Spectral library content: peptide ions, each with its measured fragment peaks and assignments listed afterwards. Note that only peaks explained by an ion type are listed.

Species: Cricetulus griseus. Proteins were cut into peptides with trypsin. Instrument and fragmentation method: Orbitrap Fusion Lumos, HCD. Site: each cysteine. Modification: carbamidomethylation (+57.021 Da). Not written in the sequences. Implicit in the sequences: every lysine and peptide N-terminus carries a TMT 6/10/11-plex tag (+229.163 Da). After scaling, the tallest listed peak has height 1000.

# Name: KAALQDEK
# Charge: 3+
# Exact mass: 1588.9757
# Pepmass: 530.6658
(230.170 : 1000) "cleaved tag", (294.218 : 52) "b1 2+", (329.737 : 104) "b2 2+", (365.256 : 197) "b3 2+", (376.276 : 360) "y1", (421.797 : 49) "b4 2+"
(487.309 : 50) "y2-H2O", (505.320 : 214) "y2", (543.340 : 84) "b6 2+", (587.428 : 47) "b1", (620.346 : 117) "y3", (729.502 : 48) "b3"
(748.405 : 74) "y4", (861.487 : 52) "y5"
Est. probability: 99%

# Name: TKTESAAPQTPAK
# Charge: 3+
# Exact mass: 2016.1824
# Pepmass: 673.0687
(198.124 : 49) "int. PQ-CO", (226.119 : 227) "int. PQ", (230.170 : 464) "cleaved tag", (272.686 : 146) "y3 2+", (314.205 : 30) "y4-H2O 2+", (327.167 : 104) "int. PQT"
(331.218 : 33) "b1", (376.276 : 325) "y1", (426.760 : 31) "y6-H2O 2+", (447.313 : 177) "y2", (459.786 : 177) "b4 2+", (494.297 : 31) "b5-H2O 2+"
(503.303 : 387) "b5 2+", (529.815 : 40) "b6-H2O 2+", (538.822 : 511) "b6 2+", (544.366 : 1000) "y3", (574.340 : 518) "b7 2+", (622.867 : 34) "b8 2+"
(623.368 : 39) "b8 2+ 13C", (645.413 : 296) "y4", (686.896 : 96) "b9 2+", (756.445 : 83) "y5-NH3", (773.471 : 63) "y5", (789.523 : 37) "b3"
(870.524 : 274) "y6", (918.567 : 53) "b4", (941.561 : 42) "y7", (977.602 : 52) "a5", (1005.598 : 136) "b5", (1048.640 : 138) "a6"
(1058.625 : 41) "b6-H2O", (1076.635 : 261) "b6", (1119.676 : 74) "a7", (1147.672 : 280) "b7"
Est. probability: 99%

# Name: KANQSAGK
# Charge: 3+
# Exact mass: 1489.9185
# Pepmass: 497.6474
(230.170 : 1000) "cleaved tag", (294.218 : 208) "b1 2+", (329.737 : 99) "b2 2+", (376.277 : 143) "y1", (386.759 : 333) "b3 2+", (433.298 : 411) "y2"
(450.788 : 383) "b4 2+", (491.643 : 97) "parent-H2O 3+", (491.973 : 476) "parent-NH3 3+", (494.305 : 315) "b5 2+", (504.336 : 319) "y3", (529.823 : 153) "b6 2+"
(558.334 : 70) "b7 2+", (587.430 : 117) "b1", (591.368 : 433) "y4", (702.400 : 116) "y5-NH3", (719.427 : 115) "y5", (772.511 : 141) "b3"
(833.474 : 164) "y6", (900.569 : 68) "b4", (904.509 : 311) "y7", (1058.640 : 63) "b6"
Est. probability: 99%

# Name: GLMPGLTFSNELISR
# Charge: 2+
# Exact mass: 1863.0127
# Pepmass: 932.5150
(120.081 : 134) "imm(F)", (158.092 : 56) "y1-NH3", (175.119 : 267) "y1", (230.170 : 1000) "cleaved tag", (287.192 : 273) "b1", (372.282 : 288) "a2"
(400.276 : 466) "b2", (488.320 : 87) "y4", (503.322 : 117) "a3", (531.317 : 300) "b3", (685.391 : 85) "b5", (789.426 : 145) "y14 2+"
(798.475 : 100) "b6", (899.521 : 70) "b7", (965.505 : 65) "y8", (1066.553 : 74) "y9", (1315.704 : 57) "y12-H2O", (1333.712 : 459) "y12"
(1464.755 : 83) "y13"
Est. probability: 99%

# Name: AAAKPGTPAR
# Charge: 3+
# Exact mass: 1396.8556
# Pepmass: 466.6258
(158.093 : 139) "y1-NH3", (175.119 : 885) "y1", (229.130 : 83) "y2-NH3", (230.170 : 1000) "cleaved tag", (256.129 : 71) "int. PGT", (273.213 : 162) "a1"
(301.208 : 238) "b1", (326.183 : 364) "y3-NH3", (343.210 : 171) "y3", (344.250 : 68) "a2", (372.245 : 242) "b2", (400.774 : 733) "b4 2+"
(443.282 : 221) "b3", (477.811 : 334) "b6 2+", (500.340 : 102) "int. AAK", (501.279 : 82) "y5", (513.817 : 91) "y8 2+", (519.330 : 163) "b7-H2O 2+"
(528.335 : 644) "b7 2+", (549.336 : 250) "y9 2+", (581.305 : 137) "y6-NH3", (598.331 : 684) "y6", (612.377 : 100) "b9 2+"
Est. probability: 99%

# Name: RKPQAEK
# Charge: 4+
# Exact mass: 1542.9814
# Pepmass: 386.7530
(193.639 : 48) "b1 2+", (230.170 : 1000) "cleaved tag", (244.158 : 43) "y2-H2O 2+", (363.756 : 611) "b2-NH3 2+", (376.276 : 462) "y1", (420.794 : 398) "b3 2+"
(476.310 : 211) "b4-NH3 2+", (487.308 : 125) "y2-H2O", (505.318 : 250) "y2", (511.829 : 57) "b5-NH3 2+", (570.866 : 38) "y6-H2O 2+", (576.354 : 265) "y3"
(687.386 : 94) "y4-NH3", (704.412 : 40) "y4", (801.465 : 92) "y5"
Est. probability: 99%